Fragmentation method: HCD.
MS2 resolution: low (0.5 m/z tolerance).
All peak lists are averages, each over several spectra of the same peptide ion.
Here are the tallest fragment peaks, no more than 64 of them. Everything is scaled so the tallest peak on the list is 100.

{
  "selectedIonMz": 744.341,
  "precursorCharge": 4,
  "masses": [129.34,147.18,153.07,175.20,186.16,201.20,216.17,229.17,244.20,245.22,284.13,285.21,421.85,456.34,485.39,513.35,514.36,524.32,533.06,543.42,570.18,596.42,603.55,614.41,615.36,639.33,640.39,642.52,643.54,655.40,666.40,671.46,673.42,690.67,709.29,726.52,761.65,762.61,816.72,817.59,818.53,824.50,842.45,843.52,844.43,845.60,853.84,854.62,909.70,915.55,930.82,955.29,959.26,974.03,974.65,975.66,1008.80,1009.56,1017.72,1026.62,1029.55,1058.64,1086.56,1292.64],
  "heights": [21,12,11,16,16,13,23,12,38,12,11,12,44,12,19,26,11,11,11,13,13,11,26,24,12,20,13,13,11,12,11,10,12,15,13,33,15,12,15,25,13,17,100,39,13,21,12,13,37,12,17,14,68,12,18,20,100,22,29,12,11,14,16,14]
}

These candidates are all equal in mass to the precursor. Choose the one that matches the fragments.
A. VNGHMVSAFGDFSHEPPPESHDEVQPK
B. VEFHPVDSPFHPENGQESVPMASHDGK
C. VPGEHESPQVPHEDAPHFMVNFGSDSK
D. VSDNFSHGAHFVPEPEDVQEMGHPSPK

Option B.

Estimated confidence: very high, 99%
Fragment matches:
mz,ion
147.18,y(1)
201.20,a(2)
229.17,b(2)
421.85,y(8)^2
456.34,y(4)
513.35,b(4)
514.36,b(4)+i
543.42,y(5)
614.41,y(6)
615.36,y(6)+i
824.50,b(7)
842.45,y(8)
843.52,y(8)+i
845.60,b(15)^2
909.70,b(16)^2
959.26,y(26)^3
974.03,b(17)^2
1017.72,b(18)^2
1292.64,b(11)